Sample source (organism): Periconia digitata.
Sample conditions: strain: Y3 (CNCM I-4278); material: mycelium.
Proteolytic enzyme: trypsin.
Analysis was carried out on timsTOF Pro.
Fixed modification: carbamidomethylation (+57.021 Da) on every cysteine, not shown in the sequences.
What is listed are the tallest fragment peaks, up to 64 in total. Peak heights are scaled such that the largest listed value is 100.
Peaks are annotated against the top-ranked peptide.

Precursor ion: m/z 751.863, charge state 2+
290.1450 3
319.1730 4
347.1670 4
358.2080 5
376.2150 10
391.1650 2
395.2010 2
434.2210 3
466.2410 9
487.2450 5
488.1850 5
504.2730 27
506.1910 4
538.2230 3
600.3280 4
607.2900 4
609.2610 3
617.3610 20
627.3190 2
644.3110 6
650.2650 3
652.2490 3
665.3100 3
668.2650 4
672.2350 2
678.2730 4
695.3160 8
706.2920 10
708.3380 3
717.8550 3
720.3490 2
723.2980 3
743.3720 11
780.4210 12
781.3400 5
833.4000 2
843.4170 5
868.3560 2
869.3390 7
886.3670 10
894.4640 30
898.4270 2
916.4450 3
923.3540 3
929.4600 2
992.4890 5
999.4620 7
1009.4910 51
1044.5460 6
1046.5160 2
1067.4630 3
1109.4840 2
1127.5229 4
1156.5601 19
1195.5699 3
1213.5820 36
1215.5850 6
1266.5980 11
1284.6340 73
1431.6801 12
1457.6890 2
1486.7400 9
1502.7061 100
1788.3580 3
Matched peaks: 376.22: y3 +QTK | 504.27: y4 +Q | 617.36: y5 +I | 780.42: y6 +Y | 894.46: y7 +N | 1009.49: y8 +D | 1156.56: y9 +F | 1213.58: y10 +G | 607.29: y10++ | 1284.63: y11 +A | 1431.68: y12 +F | 290.15: b3 +AFA | 347.17: b4 +G | 609.26: b6 +FD | 723.30: b7 +N | 886.37: b8 +Y | 999.46: b9 +I | 1127.52: b10 +Q | 358.21: y3-H2O | 487.25: y4-NH3 | 600.33: y5-NH3 | 1195.57: y10-H2O | 1266.60: y11-H2O | 706.29: b7-NH3 | 868.36: b8-H2O | 869.34: b8-NH3 | 1109.48: b10-H2O | 319.17: a4
Proposed sequence: AFAGFDNYIQQTK, very strong, 99%
Monoisotopic mass: 1501.7201 Da
Backbone bonds with an ion: 10 of 12
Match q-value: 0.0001
Precursor neutral mass: 1501.711 Da
Termini: one end was not made by the enzyme
Stretches of unproven order: Q11-K13